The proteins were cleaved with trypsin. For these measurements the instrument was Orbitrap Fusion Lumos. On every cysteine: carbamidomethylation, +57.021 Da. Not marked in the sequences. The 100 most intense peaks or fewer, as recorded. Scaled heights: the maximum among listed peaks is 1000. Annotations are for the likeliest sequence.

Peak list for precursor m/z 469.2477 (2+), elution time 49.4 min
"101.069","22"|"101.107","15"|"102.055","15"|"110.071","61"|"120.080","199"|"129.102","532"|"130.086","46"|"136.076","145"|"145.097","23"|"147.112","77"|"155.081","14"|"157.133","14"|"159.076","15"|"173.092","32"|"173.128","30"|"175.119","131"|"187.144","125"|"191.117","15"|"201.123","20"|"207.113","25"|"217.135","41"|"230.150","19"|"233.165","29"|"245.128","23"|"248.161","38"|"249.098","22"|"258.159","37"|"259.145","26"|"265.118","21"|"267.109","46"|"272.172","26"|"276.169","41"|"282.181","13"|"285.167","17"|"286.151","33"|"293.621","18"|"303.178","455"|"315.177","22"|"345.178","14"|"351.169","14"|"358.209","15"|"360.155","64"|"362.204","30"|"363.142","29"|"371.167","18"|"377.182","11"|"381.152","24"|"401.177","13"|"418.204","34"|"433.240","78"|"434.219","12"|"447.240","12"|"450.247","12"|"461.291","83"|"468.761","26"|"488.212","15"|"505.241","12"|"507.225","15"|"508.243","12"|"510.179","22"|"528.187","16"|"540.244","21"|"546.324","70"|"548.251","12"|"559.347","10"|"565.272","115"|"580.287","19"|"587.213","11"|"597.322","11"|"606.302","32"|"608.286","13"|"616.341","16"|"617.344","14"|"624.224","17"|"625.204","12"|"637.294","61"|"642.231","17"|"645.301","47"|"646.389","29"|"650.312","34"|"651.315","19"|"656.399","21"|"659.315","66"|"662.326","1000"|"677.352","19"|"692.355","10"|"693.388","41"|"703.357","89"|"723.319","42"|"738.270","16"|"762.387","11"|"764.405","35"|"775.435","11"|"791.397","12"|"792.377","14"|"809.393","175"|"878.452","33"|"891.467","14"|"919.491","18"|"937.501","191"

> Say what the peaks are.
175.12 y1 | 303.18 y2 | 418.20 y3 | 565.27 y4 | 662.33 y5 | 809.39 y6 | 276.17 b2 | 285.17 y2-H2O | 286.15 y2-NH3 | 401.18 y3-NH3 | 548.25 y4-NH3 | 645.30 y5-NH3 | 258.16 b2-H2O | 259.15 b2-NH3 | 101.11 a1 | 217.14 internal-FP-CO | 245.13 internal-FP | 360.16 internal-PFD | 488.21 internal-PFDQ | 507.23 internal-FPFD | 101.07 imm Q | 120.08 imm F

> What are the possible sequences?
- KFPFDQR (prob. 0.99)

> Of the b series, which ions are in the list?
b2.

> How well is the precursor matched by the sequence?
-1.0 ppm, based on a calculated m/z of 469.2482.

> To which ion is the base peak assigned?
The peak at m/z 662.326 is the ion y5, which here means the last 5 residues (PFDQR), charge 1+.